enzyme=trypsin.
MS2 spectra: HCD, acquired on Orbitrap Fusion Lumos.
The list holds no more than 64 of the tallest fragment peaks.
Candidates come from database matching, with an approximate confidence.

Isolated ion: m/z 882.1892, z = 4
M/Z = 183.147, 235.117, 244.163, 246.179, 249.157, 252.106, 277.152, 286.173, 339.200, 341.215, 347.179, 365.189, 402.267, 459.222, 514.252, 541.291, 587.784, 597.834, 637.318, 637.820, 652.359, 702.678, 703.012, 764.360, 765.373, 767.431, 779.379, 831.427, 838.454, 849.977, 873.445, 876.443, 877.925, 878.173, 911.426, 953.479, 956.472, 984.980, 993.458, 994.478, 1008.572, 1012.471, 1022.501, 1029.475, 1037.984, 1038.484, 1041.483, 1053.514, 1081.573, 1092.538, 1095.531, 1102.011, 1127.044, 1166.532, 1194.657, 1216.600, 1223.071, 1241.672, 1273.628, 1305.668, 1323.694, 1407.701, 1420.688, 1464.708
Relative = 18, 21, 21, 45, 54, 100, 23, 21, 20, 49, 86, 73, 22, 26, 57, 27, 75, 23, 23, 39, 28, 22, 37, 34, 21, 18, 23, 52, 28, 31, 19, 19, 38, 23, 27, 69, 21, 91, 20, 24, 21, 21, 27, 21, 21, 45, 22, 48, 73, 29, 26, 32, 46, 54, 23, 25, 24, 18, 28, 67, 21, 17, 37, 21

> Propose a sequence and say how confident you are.
HNLPHNSLNFVFHGGSGSTAQEIKDSVSYGVVK (confidence 0.99)

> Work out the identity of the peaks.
{"246.18": "y2 +VK", "402.27": "y4 +GV", "652.36": "y6 +SY", "838.45": "y8 +SV", "953.48": "y9 +D", "1081.57": "y10 +K", "541.29": "y10^2", "1194.66": "y11 +I", "597.83": "y11^2", "1323.69": "y12 +E", "956.47": "y19^2", "984.98": "y20^2 +G", "1053.51": "y21^2 +H", "702.68": "y21^3", "1127.04": "y22^2 +F", "252.11": "b2 +HN", "365.19": "b3 +L", "514.25": "b9^2", "587.78": "b10^2 +F", "1273.63": "b11 +V", "637.32": "b11^2", "1420.69": "b12 +F", "779.38": "b13^2 +H", "1037.98": "b20^2", "1102.01": "b21^2 +Q", "1166.53": "b22^2 +E", "1223.07": "b23^2 +I", "347.18": "b3-H2O", "993.46": "b19-H2O^2", "1029.48": "b20-NH3^2", "877.93": "p-NH3^4", "235.12": "int PH", "703.01": "y21^3 isotope", "878.17": "p-NH3^4 isotope", "1038.48": "b20^2 isotope"}

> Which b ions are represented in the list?
b2, b3, b9, b10, b11, b12, b13, b20, b21, b22 and b23.

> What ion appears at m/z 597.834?
The peak at m/z 597.834 comes from y11^2, that is, the last 11 residues (IKDSVSYGVVK), charge 2+.

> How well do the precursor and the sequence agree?
The deviation from the calculated m/z of 882.1932 is -4.5 ppm.